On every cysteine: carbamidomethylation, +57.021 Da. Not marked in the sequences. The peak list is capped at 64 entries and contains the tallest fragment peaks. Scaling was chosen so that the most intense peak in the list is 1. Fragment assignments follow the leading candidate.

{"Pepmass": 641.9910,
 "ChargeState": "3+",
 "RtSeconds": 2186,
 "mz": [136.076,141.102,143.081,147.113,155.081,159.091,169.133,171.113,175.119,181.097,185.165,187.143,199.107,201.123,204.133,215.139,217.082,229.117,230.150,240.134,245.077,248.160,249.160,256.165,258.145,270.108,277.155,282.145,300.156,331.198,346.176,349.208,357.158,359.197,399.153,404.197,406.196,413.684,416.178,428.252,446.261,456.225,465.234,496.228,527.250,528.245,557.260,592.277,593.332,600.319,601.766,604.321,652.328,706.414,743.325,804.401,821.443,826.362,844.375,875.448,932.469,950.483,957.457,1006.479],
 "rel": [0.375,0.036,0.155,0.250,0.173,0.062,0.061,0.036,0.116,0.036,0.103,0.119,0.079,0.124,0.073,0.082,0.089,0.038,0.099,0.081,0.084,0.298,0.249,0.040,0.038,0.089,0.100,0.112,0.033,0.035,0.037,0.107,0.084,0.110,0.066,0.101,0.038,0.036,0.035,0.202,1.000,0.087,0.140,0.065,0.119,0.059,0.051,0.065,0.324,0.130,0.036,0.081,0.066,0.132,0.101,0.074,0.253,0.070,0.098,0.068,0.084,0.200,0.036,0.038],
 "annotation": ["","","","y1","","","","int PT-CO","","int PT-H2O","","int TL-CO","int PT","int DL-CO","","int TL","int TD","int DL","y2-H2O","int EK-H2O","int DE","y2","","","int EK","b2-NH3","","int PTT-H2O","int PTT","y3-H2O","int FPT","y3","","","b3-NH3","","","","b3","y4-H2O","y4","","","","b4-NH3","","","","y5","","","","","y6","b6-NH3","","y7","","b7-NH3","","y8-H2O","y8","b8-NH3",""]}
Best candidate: (carb)-KDEKTDTLEDLFPTTK [high]
Bond coverage: 9 of 15 | From protein: X-ray repair cross-complementing protein 5 (XRCC5, P13010) | Residues: 466-481 | Species: Homo sapiens | Precursor neutral mass: 1922.951 Da

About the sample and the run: Sample origin: Homo sapiens. Conditions of this sample: material: lung tissue; clinical group: lung squamous cell carcinoma tumor; method: label-free LC-MS/MS, Q Exactive, basic reversed-phase fractionation; fraction: bRPLC fraction 11. Proteins were proteolysed with trypsin. Fragmentation | HCD.